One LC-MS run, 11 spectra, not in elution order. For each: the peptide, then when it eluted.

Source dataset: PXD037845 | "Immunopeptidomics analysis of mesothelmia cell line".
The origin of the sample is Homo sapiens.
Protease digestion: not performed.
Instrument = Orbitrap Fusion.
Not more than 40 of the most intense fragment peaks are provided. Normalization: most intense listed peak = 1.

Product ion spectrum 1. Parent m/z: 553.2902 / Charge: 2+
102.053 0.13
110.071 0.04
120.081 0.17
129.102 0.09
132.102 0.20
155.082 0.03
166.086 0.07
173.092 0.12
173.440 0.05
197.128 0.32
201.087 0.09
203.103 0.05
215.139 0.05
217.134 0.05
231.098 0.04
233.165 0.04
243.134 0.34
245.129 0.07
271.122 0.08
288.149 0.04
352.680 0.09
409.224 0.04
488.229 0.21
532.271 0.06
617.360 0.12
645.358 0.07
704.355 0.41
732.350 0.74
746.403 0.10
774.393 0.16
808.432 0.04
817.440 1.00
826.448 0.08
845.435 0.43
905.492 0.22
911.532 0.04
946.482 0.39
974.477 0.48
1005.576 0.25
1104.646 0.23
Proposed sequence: AEMRPFIEI [secure, 99%]
Assigned peaks:
817.440	a7
732.350	b6
974.477	b8
845.435	b7
704.355	a6
946.482	a8
243.134	y2-H2O
905.492	y7
488.229	b4
132.102	y1
120.081	imm(F)
173.092	a2
201.087	b2
245.129	internal PF
532.271	internal MRPF
217.134	internal PF-CO
288.149	internal MR
RT (min): 78.6

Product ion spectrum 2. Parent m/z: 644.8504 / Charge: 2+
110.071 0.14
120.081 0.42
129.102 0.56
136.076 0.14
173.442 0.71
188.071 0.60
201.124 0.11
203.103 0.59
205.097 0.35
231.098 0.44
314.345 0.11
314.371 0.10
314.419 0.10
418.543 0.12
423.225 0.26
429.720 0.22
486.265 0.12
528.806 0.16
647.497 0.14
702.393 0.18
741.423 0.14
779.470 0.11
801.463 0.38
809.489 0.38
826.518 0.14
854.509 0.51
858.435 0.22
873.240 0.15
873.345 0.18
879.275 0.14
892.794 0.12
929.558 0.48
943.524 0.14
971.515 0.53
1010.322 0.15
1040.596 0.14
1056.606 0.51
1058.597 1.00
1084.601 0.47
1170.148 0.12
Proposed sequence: TEEKVRDLLW [secure, 99%]
Assigned peaks:
1058.597	y8
203.103	a2
971.515	b8
1056.606	a9
929.558	y7
1084.601	b9
231.098	b2
801.463	y6
205.097	y1
429.720	b7 2+
858.435	b7
702.393	y5
1040.596	y8-H2O
943.524	a8
486.265	b8 2+
RT (min): 108.5

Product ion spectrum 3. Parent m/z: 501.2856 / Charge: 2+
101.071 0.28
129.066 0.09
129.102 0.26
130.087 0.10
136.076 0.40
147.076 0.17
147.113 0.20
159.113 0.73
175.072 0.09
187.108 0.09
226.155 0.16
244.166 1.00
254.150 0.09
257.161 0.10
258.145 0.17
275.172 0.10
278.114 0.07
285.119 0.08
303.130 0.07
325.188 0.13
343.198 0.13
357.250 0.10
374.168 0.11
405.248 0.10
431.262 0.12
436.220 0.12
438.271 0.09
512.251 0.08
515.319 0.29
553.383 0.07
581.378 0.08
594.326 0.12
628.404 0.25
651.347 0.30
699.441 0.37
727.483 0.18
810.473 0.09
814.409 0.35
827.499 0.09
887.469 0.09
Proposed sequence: SSQALGTIPK [secure, 99%]
Assigned peaks:
244.166	y2
699.441	y7
515.319	y5
101.071	imm(Q)
129.102	y1-H2O
628.404	y6
147.113	y1
147.076	a2
226.155	y2-H2O
343.198	internal ALGT
374.168	b4
357.250	y3
130.087	y1-NH3
405.248	y8-H2O 2+
827.499	y8
810.473	y8-NH3
175.072	b2
285.119	b3-H2O
303.130	b3
RT (min): 31.5

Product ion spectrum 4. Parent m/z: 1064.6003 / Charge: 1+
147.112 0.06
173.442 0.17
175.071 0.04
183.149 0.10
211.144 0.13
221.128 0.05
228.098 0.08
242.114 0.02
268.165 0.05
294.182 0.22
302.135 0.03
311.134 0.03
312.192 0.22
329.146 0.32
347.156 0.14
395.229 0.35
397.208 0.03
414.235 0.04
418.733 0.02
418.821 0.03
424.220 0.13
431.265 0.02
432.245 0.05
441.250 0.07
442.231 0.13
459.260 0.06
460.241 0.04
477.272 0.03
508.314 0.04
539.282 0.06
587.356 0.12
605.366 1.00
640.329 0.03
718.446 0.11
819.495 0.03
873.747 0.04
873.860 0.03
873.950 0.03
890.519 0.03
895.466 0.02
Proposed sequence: SSATLPITFK [secure, 99%]
Assigned peaks:
605.366	y5
395.229	y3
312.192	internal TLP
294.182	y2
347.156	b4
442.231	b5-H2O
211.144	internal LP
587.356	y5-H2O
718.446	y6
183.149	internal LP-CO
147.112	y1
459.260	internal PITF
539.282	b6-H2O
432.245	a5
508.314	y4
175.071	b2
460.241	b5
819.495	y7
RT (min): 55.2

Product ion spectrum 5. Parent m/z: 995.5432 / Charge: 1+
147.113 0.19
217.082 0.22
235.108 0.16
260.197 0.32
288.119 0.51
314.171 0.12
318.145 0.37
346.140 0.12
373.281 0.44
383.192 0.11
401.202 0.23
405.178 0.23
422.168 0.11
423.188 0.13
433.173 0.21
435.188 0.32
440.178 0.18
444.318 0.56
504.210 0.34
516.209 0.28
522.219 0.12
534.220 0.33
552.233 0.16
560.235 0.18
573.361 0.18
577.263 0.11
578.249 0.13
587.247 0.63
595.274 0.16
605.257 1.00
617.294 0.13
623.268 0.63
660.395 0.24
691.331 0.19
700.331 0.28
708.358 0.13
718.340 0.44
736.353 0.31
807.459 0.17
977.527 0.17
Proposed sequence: TSFSEALLK [secure, 99%]
Assigned peaks:
605.257	b6-H2O
623.268	b6
444.318	y4
288.119	internal SEA
718.340	b7-H2O
373.281	y3
534.220	b5-H2O
435.188	internal FSEA
260.197	y2
736.353	b7
660.395	y6
405.178	b4-H2O
401.202	internal SEAL
217.082	internal SE
147.113	y1
573.361	y5
977.527	precursor-H2O
807.459	y7
595.274	a6
235.108	internal SF
552.233	b5
423.188	b4
708.358	a7
314.171	internal EAL
RT (min): 51.6

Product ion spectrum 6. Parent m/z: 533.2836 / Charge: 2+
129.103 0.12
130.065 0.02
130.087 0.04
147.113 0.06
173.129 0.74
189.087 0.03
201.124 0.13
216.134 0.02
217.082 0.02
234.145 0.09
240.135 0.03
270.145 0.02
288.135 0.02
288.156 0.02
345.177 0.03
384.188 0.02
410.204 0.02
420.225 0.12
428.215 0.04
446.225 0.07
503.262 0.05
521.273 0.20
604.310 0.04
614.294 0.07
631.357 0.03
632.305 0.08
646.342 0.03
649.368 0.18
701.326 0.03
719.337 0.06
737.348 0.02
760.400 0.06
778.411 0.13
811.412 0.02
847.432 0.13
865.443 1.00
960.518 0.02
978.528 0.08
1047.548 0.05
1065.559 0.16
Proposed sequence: SLSEKTWSK [secure, 99%]
Assigned peaks:
865.443	y7
173.129	a2
521.273	y4
649.368	y5
1065.559	precursor
201.124	b2
778.411	y6
847.432	y7-H2O
420.225	y3
129.103	y1-H2O
234.145	y2
978.528	y8
446.225	internal SEKT
760.400	y6-H2O
147.113	y1
503.262	y4-H2O
130.087	y1-NH3
646.342	b6
345.177	internal SEK
189.087	internal SE-CO
631.357	y5-H2O
217.082	internal SE
270.145	b3-H2O
216.134	y2-H2O
960.518	y8-H2O
288.135	internal TW
288.156	b3
RT (min): 23.9

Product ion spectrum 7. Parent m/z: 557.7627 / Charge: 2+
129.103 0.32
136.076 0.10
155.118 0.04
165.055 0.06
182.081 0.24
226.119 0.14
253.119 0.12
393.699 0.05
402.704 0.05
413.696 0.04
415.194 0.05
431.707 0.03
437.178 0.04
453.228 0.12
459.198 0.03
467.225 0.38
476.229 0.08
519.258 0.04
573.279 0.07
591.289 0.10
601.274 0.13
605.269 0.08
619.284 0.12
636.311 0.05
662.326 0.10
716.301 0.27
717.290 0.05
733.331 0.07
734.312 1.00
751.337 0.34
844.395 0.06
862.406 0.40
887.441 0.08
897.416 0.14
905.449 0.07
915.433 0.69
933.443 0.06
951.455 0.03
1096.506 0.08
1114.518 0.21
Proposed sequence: EERGFDKAY [secure, 99%]
Assigned peaks:
734.312	b6
915.433	b8-H2O
862.406	b7
467.225	b8 2+
716.301	b6-H2O
182.081	y1
1114.518	precursor
601.274	b5-H2O
253.119	y2
619.284	b5
591.289	a5
136.076	imm(Y)
476.229	internal RGFD
905.449	a8
933.443	b8
844.395	b7-H2O
717.290	b6-NH3
415.194	b3
431.707	b7 2+
RT (min): 27.0

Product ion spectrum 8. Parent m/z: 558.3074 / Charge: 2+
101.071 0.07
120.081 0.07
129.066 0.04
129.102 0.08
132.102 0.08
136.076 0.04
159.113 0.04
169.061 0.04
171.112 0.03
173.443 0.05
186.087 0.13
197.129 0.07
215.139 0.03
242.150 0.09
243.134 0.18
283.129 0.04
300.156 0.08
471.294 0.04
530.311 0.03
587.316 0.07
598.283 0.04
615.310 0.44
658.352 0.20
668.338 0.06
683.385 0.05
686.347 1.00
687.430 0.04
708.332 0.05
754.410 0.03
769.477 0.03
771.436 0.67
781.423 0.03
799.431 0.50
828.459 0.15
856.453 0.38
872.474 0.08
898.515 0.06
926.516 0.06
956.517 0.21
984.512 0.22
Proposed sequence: RELSEALGQI [secure, 99%]
Assigned peaks:
686.347	b6
771.436	a7
799.431	b7
615.310	b5
856.453	b8
984.512	b9
956.517	a9
658.352	a6
243.134	y2-NH3
828.459	a8
186.087	internal GQ
242.150	y2-H2O
132.102	y1
300.156	y3-NH3
587.316	a5
101.071	imm(Q)
668.338	b6-H2O
598.283	b5-NH3
781.423	b7-H2O
171.112	internal LG
RT (min): 57.5

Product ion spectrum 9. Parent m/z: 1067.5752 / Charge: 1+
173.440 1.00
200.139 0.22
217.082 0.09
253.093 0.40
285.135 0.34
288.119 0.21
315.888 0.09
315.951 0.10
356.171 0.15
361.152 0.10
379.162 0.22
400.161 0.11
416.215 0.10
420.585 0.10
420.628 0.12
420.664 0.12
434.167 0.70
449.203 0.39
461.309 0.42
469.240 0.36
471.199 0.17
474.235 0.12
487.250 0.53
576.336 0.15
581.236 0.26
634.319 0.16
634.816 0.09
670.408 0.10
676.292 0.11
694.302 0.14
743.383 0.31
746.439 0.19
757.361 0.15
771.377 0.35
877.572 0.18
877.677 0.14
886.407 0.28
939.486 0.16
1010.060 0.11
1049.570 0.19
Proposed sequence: GTYGLDSVKK [secure, 99%]
Assigned peaks:
461.309	y4
379.162	b4
746.439	y7
1049.570	precursor-H2O
576.336	y5
694.302	b7
474.235	b5-H2O
676.292	b7-H2O
RT (min): 27.0

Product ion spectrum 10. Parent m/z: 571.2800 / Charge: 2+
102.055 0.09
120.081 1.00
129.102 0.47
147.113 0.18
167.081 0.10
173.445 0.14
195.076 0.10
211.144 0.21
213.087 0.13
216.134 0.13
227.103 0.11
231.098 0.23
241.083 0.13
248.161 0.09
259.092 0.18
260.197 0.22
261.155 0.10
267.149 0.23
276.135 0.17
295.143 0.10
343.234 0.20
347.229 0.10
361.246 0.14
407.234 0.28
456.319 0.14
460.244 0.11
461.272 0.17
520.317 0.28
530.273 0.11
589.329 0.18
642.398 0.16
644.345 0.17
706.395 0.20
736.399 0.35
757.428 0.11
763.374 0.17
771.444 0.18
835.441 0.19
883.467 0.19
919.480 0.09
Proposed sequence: EEFFQNSKL [secure, 99%]
Assigned peaks:
120.081	imm(F)
736.399	y6
231.098	a2
260.197	y2
883.467	y7
259.092	b2
589.329	y5
461.272	y4
241.083	b2-H2O
347.229	y3
102.055	a1
RT (min): 52.1

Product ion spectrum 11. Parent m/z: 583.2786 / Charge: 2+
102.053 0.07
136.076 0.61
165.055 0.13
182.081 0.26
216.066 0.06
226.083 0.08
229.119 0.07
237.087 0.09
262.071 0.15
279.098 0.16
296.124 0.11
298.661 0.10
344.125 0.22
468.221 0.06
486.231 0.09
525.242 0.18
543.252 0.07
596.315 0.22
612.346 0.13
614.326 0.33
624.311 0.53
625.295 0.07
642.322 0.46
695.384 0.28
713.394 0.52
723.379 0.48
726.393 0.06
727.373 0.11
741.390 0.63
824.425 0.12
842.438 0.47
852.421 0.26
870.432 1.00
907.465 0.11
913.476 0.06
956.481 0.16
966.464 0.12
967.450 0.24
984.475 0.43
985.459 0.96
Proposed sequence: EEARGVVENY [secure, 99%]
Assigned peaks:
870.432	b8
741.390	b7
136.076	imm(Y)
624.311	b6-H2O
713.394	a7
723.379	b7-H2O
842.438	a8
642.322	b6
984.475	b9
614.326	a6
182.081	y1
852.421	b8-H2O
967.450	b9-NH3
525.242	b5-H2O
956.481	a9
279.098	y2-NH3
966.464	b9-H2O
296.124	y2
907.465	y8
486.231	b4
229.119	internal VE
543.252	b5
102.053	a1
625.295	b6-NH3
468.221	b4-H2O
RT (min): 32.1